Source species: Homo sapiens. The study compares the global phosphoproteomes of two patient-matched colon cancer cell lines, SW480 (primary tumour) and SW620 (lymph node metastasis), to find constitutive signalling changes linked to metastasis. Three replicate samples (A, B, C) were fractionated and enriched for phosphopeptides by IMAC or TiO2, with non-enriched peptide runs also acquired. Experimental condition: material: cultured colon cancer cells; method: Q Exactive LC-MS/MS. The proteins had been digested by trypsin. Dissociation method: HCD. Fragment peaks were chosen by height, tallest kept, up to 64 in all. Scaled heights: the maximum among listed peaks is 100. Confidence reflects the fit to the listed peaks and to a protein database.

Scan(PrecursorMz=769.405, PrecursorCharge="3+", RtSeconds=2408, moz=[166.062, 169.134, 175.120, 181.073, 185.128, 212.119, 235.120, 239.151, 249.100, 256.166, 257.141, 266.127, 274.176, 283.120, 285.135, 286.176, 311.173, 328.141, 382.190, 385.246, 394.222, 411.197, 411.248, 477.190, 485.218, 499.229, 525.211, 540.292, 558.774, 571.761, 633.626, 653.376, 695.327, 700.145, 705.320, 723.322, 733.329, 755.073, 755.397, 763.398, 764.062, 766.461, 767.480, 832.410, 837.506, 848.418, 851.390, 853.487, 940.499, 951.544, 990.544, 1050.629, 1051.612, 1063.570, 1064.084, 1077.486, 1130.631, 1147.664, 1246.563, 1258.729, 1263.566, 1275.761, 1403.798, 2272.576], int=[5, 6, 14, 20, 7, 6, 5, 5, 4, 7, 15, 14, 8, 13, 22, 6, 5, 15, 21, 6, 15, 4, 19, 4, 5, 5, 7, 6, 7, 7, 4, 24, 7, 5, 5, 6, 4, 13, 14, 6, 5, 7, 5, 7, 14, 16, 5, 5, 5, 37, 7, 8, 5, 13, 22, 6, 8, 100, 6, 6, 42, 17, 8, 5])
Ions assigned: 175.120 y1+ +R, 411.248 y3+ +HV, 540.292 y4+ +E, 653.376 y5+ +I, 766.461 y6+ +I, 837.506 y7+ +A, 951.544 y8+ +N, 1147.664 y10+ +PV, 1275.761 y11+ +K, 940.499 y16++, 1063.570 y18++ +FV, 181.073 b1+ +[Carbamyl]-H, 328.141 b2+ +F, 394.222 y3-NH3+, 1130.631 y10-NH3+, 1258.729 y11-NH3+, 571.761 b9-NH3++, 763.398 precursor-H2O+++, 185.128 AI internal, 266.127 HQ internal, 311.173 PVN internal, 477.190 DSHH internal
Peptide matches:
1. [Carbamyl]-HFVDSHHQKPVNAIIEHVR (99%)
PTMs: carbamylation on the N-terminus; Chemical formula: C102H156N34O28; Calculated monoisotopic mass: 2305.1828 Da; Explained intensity: 50%; Cleavages seen: 12 of 18; Source protein: Staphylococcal nuclease domain-containing protein 1 (SND1, Q7KZF4); Organism: Homo sapiens; Residues whose order the peaks leave open: D4-Q8, P10-V11, H17-V18